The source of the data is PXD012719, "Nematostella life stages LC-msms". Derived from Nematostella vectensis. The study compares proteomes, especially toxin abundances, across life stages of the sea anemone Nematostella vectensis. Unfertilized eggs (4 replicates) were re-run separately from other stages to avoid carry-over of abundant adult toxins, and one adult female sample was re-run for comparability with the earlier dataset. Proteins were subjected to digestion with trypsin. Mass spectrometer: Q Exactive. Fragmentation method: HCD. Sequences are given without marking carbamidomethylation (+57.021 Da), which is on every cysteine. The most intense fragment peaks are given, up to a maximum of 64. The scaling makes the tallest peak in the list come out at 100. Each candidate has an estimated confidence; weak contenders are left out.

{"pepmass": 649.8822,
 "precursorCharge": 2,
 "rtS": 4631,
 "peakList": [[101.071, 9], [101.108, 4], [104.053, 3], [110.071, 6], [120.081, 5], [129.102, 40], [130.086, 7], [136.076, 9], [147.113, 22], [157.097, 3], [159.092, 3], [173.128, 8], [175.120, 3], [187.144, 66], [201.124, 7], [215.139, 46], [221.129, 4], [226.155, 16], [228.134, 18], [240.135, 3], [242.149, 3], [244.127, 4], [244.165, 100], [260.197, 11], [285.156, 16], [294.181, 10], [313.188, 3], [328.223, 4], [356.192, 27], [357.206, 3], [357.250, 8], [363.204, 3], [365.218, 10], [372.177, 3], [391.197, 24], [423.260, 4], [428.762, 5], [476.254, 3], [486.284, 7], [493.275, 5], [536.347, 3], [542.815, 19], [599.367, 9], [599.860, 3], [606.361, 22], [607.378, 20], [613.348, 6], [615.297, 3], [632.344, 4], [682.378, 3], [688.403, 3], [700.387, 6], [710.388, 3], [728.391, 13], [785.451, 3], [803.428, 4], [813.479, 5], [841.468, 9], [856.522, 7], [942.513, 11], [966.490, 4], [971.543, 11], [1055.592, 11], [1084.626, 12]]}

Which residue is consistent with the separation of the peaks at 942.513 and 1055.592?
Measured gap 113.079 versus residue mass 113.084: a match to leucine or isoleucine (L/I).

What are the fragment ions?
244.17 [y_2], 187.14 [a_2], 215.14 [b_2], 129.10 [y_1-H2O], 147.11 [y_1], 542.82 [y_9++], 226.16 [y_2-H2O], 1084.63 [y_9], 1055.59 [b_9], 971.54 [y_8], 942.51 [b_8], 357.25 [y_3], 130.09 [y_1-NH3], 700.39 [b_6], 428.76 [y_7++], 813.48 [b_7], 328.22 [b_3], 101.11 [imm K], 244.13 [int DK], 682.38 [b_6-H2O], 372.18 [int EIE]

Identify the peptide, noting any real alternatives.
TLLDKEIEIPK (prob. 99%)

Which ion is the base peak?
mz=244.165; ion=y_2; description=the last 2 residues (PK), charge 1+

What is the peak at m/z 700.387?
The peak at m/z 700.387 is the ion b_6, which here means the first 6 residues (TLLDKE), charge 1+.

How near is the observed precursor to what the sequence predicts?
Theoretical m/z 649.8819; mass error +0.4 ppm.